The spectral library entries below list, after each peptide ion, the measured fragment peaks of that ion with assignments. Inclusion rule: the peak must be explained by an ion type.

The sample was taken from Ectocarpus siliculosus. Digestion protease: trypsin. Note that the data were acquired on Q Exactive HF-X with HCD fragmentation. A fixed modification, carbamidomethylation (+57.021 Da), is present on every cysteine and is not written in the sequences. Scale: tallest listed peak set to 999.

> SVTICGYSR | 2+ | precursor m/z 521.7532
74.06 83 Imm-T
86.10 526 Imm-L/I
133.04 85 Imm-C(cam)
136.08 199 Imm-Y
159.11 999 a2+
173.13 81 int(VT-CO)
175.12 241 y1+
187.11 362 b2+
187.14 432 int(TI-CO)
201.12 89 int(VT)
215.14 103 int(TI)
260.16 43 a3+
262.15 47 y2+
270.14 188 b3-H2O+
288.16 192 b3+
321.64 66 y5++
383.23 42 b4-H2O+
482.24 191 y4+
625.24 50 y5-NH3+
642.27 736 y5+
755.35 198 y6+
856.40 502 y7+
Confidence in the match: 0.99